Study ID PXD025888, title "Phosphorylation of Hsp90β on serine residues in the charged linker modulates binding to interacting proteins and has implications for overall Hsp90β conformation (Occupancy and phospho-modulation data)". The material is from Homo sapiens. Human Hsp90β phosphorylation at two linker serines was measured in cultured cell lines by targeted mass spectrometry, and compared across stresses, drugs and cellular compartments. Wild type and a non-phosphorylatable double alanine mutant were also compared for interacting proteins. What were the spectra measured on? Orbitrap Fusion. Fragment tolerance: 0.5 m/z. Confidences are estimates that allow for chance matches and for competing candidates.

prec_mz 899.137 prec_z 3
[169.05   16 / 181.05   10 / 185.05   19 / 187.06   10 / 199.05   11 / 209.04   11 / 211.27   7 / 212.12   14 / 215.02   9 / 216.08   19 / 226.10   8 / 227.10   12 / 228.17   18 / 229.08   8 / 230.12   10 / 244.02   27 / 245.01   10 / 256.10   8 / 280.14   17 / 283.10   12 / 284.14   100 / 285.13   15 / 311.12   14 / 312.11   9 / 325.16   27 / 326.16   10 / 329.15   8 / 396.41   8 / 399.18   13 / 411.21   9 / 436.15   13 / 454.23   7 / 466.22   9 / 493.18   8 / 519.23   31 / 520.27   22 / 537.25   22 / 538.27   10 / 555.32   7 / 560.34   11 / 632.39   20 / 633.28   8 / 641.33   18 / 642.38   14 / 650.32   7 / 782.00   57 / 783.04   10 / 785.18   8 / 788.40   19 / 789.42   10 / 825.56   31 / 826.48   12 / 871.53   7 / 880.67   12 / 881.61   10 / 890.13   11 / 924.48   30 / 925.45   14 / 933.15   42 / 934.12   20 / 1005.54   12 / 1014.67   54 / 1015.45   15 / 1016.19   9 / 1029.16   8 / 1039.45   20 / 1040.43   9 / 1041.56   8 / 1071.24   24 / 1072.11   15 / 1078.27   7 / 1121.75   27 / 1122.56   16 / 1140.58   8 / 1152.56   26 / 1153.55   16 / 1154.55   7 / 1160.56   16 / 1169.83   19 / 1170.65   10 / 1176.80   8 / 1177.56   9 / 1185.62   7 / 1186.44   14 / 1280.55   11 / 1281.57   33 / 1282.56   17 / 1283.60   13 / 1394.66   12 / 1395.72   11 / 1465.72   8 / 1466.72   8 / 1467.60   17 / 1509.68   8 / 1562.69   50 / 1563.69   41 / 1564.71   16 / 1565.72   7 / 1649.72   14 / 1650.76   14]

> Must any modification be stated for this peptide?
Yes, report a heavy SILAC label on K17 and a heavy SILAC label on R23.

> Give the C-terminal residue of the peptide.
Arginine, symbol R.

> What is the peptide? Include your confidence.
EPVQTLYSQSPALELDK[Label:13C(6)15N(2)]FLEDVR[Label:13C(6)15N(4)] (secure, 99%)

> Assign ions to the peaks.
284.14 y2, 782.00 y13 2+, 1014.67 y17 2+, 1562.69 y13, 933.15 y16 2+, 1563.69 y13 isotope, 1281.57 y10, 825.56 y14 2+, 924.48 y7, 1121.75 y19 2+, 1152.56 y9, 1071.24 y18 2+, 537.25 b5-H2O, 1039.45 y8, 788.40 y6, 185.05 y1, 641.33 y5, 1282.56 y10 isotope, 1153.55 y9 isotope, 925.45 y7 isotope, 1649.72 y14, 1650.76 y14 isotope, 436.15 b4-H2O, 399.18 y3, 227.10 b2, 1394.66 y11, 199.05 a2, 209.04 b2-H2O, 1395.72 y11 isotope, 789.42 y6 isotope, 538.27 b5-H2O isotope, 1040.43 y8 isotope, 1466.72 y12 isotope, 1465.72 y12, 1185.62 y20 2+, 555.32 b5, 650.32 b6-H2O, 454.23 b4